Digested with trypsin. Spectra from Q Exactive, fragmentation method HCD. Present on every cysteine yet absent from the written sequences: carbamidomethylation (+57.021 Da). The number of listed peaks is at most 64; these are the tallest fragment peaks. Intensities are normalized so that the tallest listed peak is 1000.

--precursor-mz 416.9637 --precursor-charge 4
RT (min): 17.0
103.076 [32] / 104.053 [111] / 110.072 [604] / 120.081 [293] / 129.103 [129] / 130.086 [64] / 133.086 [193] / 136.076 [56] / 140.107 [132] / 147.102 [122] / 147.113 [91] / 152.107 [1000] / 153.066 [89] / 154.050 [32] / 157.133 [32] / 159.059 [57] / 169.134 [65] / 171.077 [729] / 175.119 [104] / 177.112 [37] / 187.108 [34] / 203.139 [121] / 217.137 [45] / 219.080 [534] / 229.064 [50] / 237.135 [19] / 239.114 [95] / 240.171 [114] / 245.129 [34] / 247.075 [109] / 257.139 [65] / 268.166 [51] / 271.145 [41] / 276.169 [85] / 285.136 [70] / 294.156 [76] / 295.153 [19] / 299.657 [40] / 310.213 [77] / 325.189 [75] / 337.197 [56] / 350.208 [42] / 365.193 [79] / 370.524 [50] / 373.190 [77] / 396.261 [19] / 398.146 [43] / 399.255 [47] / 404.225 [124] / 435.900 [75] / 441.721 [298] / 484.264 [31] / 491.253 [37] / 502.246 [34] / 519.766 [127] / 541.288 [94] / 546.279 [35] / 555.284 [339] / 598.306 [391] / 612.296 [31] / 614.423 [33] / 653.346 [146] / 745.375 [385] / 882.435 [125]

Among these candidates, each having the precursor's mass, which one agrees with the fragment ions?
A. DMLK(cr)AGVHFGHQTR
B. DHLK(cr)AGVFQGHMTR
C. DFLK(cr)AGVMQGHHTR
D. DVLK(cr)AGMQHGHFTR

Answer: A
A count of matched b and y ions gives 18 for A, 2 for B, 2 for C and 4 for D.

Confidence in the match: 99%
Explained peaks: 104.053 immonium M | 110.072 immonium H | 120.081 immonium F | 175.119 y1 | 219.080 a2 | 229.064 b2-H2O | 237.135 int(VH) | 240.171 int(K(cr)A-CO) | 247.075 b2 | 257.139 int(HF-CO) | 268.166 int(K(cr)A) | 271.145 y4++ | 276.169 y2 | 285.136 int(HF) | 294.156 int(GVH) | 299.657 y5++ | 310.213 int(LK(cr)) | 325.189 int(K(cr)AG) | 365.193 int(AGVH) | 370.524 y10+++ | 373.190 y6++ | 404.225 y3 | 435.900 y11+++ | 441.721 y7++ | 491.253 y8++ | 519.766 y9++ | 541.288 y4 | 546.279 y10-H2O++ | 555.284 y10++ | 598.306 y5 | 653.346 y11++ | 745.375 y6 | 882.435 y7